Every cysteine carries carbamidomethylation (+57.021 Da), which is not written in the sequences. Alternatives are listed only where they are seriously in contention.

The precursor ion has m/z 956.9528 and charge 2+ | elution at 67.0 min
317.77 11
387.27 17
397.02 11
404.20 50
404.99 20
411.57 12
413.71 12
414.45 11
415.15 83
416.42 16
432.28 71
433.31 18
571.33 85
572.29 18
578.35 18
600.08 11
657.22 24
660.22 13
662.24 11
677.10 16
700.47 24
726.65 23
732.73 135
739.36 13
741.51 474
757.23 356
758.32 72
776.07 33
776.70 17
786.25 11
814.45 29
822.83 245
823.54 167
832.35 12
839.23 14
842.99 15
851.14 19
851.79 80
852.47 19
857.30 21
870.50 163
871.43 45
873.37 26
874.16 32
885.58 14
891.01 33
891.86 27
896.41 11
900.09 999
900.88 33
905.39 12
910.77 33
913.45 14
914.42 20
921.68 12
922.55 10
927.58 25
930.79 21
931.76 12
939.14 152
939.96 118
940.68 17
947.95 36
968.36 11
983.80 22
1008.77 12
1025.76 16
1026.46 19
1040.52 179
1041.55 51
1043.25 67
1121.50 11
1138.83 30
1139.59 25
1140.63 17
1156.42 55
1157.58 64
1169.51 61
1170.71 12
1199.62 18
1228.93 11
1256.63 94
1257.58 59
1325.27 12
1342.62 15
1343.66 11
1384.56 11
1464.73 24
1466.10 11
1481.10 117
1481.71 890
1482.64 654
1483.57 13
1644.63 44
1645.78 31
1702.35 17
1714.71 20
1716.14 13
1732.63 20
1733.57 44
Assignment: NPGYPQSEGLLGECMVR[+6.0201]
Chance of being right: 99%
Chemical formula: C74[13C]6H127N23O27S2
Explained intensity: 73%
Bonds covered: 11 of 16
Protein: Endophilin-A2 (Sh3gl1, Q62419)
Position in protein: 83-99
Measured neutral mass: 1911.891 Da
Stretches of unproven order: P5-Q6, G9-L10, C14-R17
Matched peaks: 571.33 -> y4, 700.47 -> y5, 757.23 -> y6, 870.50 -> y7, 1040.52 -> y9, 1169.51 -> y10, 1256.63 -> y11, 1481.71 -> y13, 741.51 -> y13++, 1644.63 -> y14, 822.83 -> y14++, 851.79 -> y15++, 900.09 -> y16++, 432.28 -> b4, 657.22 -> b6, 873.37 -> b8, 1156.42 -> b11, 1464.73 -> y13-NH3, 891.01 -> y16-H2O++, 415.15 -> b4-NH3, 404.20 -> a4, 947.95 -> precursor-H2O++, 433.31 -> b4 M+1, 572.29 -> y4 M+1, 758.32 -> y6 M+1, 871.43 -> y7 M+1, 1041.55 -> y9 M+1, 1257.58 -> y11 M+1, 1482.64 -> y13 M+1, 1645.78 -> y14 M+1

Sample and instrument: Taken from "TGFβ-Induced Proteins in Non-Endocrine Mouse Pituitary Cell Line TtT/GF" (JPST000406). Organism(s): Mus musculus. Recorded for this sample: strain: TtT/GF; material: cultured cells; silac mix: vehicle (light) and TGFβ (heavy); fraction: fraction 4. Proteins were cut into peptides with trypsin. MS instrument: LTQ Orbitrap. The fragment scans are low resolution (about ±0.5 m/z).